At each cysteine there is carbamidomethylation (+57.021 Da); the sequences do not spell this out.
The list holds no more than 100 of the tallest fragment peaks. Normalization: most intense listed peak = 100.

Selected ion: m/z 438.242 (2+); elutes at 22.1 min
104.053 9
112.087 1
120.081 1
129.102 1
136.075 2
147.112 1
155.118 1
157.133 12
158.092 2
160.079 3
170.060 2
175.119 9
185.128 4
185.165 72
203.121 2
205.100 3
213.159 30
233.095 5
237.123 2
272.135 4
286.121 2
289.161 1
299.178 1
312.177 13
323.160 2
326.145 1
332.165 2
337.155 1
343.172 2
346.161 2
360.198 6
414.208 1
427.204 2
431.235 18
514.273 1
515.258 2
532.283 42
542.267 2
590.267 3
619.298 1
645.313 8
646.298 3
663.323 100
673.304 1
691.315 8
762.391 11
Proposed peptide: LVMTAANR (0.99)
Calculated monoisotopic mass: 874.4695 Da
Share of listed intensity explained: 83%
Bond coverage: 7 of 7
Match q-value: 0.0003
Neutral mass: 874.469 Da
Marked peaks: {"175.119": "y1", "289.161": "y2", "360.198": "y3", "431.235": "y4", "532.283": "y5", "663.323": "y6", "332.165": "y6++", "762.391": "y7", "213.159": "b2", "158.092": "y1-NH3", "272.135": "y2-NH3", "343.172": "y3-NH3", "414.208": "y4-NH3", "514.273": "y5-H2O", "515.258": "y5-NH3", "645.313": "y6-H2O", "646.298": "y6-NH3", "323.160": "y6-H2O++", "185.165": "a2", "205.100": "MT-CO internal", "233.095": "MT internal", "104.053": "imm M", "112.087": "imm R-NH3"}

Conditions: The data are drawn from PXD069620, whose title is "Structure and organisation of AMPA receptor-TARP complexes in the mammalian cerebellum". The biological material was derived from Sus scrofa domesticus. Sample conditions: material: cerebellar synaptosome AMPA receptor complexes; treatment: GluA4 nanobody (Nb74) pull-down. The peptides result from digestion with trypsin. Fragmentation: HCD; instrument: Q Exactive Plus.